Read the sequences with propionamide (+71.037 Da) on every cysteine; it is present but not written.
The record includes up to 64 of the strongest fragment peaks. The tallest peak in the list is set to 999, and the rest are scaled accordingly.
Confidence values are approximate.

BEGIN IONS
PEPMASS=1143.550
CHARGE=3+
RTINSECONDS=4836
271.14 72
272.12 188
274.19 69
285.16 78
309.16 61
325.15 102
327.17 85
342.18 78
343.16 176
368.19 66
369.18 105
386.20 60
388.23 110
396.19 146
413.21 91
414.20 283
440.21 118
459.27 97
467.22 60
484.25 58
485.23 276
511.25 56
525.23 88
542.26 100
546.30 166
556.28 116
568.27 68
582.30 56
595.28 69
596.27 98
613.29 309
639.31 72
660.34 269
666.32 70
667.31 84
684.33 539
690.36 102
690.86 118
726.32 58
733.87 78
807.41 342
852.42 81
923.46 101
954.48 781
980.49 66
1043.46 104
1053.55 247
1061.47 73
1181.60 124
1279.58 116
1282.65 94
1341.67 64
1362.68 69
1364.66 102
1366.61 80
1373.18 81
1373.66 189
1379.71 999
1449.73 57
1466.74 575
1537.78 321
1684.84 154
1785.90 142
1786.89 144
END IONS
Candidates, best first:
1. AEAAAAQAPAAGPGQM[Oxidation]SFTFASPTQVFFNSANVR, 70%
2. AEAAAAQAPAAGP[Oxidation]GQMSFTFASPTQVFFNSANVR, 25%
The peaks do not settle the modification site.
Protein match: ATP synthase F(1) complex subunit delta, mitochondrial (ATP5F1D, P05630); Precursor neutral mass: 3427.628 Da
Assignments (first sequence):
- internal-AAQ, 271.14
- b(3)+, 272.12
- y(2)+, 274.19
- internal-ANV, 285.16
- internal-PTQ-H2O, 309.16
- b(4)-H2O+, 325.15
- internal-PTQ, 327.17
- internal-AAAQ, 342.18
- b(4)+, 343.16
- internal-AQAP, 368.19
- a(5)+, 386.20
- y(3)+, 388.23
- b(5)-H2O+, 396.19
- b(5)+, 414.20
- y(4)+, 459.27
- b(6)-H2O+, 467.22
- b(6)+, 485.23
- y(5)+, 546.30
- y(10)-H2O++, 582.30
- b(7)-H2O+, 595.28
- b(7)-NH3+, 596.27
- b(7)+, 613.29
- y(6)+, 660.34
- b(8)-H2O+, 666.32
- b(8)-NH3+, 667.31
- b(8)+, 684.33
- y(12)++, 690.36
- y(12)++ M+1, 690.86
- y(13)++, 733.87
- y(7)+, 807.41
- b(10)+, 852.42
- b(11)+, 923.46
- y(8)+, 954.48
- b(12)+, 980.49
- y(9)+, 1053.55
- y(10)+, 1181.60
- y(11)+, 1282.65
- y(12)-NH3+, 1362.68
- y(12)+, 1379.71
- y(13)+, 1466.74
- y(14)+, 1537.78
- y(15)+, 1684.84
- y(16)+, 1785.90

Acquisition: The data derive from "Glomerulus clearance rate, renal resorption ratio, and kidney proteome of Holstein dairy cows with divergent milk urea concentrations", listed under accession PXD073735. The analysed material came from Bos taurus. Sample details: strain: German Holstein; material: kidney cortex and medulla; medium: total mixed ration, 15% crude protein. Digestion of the proteins employed trypsin. Analysis was carried out on Q Exactive HF.